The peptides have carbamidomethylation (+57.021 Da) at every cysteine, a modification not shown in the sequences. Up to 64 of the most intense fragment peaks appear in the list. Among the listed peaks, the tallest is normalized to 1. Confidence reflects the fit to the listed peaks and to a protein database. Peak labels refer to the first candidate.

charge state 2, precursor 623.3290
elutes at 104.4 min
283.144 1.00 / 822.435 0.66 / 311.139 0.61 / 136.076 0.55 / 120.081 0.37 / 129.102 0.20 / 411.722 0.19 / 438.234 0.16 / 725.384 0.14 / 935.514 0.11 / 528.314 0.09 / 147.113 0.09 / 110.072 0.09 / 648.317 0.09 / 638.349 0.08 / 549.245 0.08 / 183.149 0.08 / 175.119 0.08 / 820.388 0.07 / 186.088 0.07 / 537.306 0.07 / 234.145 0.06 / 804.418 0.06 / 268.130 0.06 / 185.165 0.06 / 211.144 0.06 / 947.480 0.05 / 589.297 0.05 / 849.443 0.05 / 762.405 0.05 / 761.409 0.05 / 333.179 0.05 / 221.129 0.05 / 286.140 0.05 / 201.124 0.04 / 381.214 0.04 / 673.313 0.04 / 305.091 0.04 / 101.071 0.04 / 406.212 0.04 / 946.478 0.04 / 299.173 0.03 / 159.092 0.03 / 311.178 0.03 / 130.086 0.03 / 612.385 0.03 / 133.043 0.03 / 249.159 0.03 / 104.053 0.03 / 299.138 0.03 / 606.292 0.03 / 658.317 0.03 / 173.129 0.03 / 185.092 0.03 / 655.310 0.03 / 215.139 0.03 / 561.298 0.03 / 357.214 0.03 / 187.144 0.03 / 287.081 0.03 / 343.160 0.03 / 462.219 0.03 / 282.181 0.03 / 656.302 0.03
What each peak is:
* 147.113 = y1 +K
* 234.145 = y2 +S
* 381.214 = y3 +F
* 438.234 = y4 +G
* 537.306 = y5 +V
* 638.349 = y6 +T
* 725.384 = y7 +S
* 822.435 = y8 +P
* 411.722 = y8(2+)
* 935.514 = y9 +L
* 311.139 = b2 +YF
* 129.102 = y1-H2O
* 130.086 = y1-NH3
* 804.418 = y8-H2O
* 406.212 = b3-H2O
* 283.144 = a2
* 173.129 = internal TV-CO
* 183.149 = internal LP-CO
* 185.092 = internal PS
* 201.124 = internal TV
* 211.144 = internal LP
* 268.130 = internal PST-H2O
* 286.140 = internal PST
* 589.297 = internal PSTVGF
* 120.081 = immonium F
* 136.076 = immonium Y
Proposed peptide: YFLPSTVGFSK
Assignment confidence: 99%
Calculated monoisotopic mass: 1244.6441 Da; Precursor mass error: -0.5 ppm; Bonds covered: 9 of 10; From protein: Outer dense fiber protein 3-like protein 2 (DPMN_111675, A0A9D4KEA7); Neutral mass: 1244.643 Da; Residues whose order the peaks leave open: Y1-F2

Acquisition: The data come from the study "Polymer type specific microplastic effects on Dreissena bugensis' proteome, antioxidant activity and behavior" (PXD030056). The sample was taken from Dreissena rostriformis bugensis. Sample conditions: material: digestive gland. enzyme=trypsin. Data acquired on Q Exactive HF-X.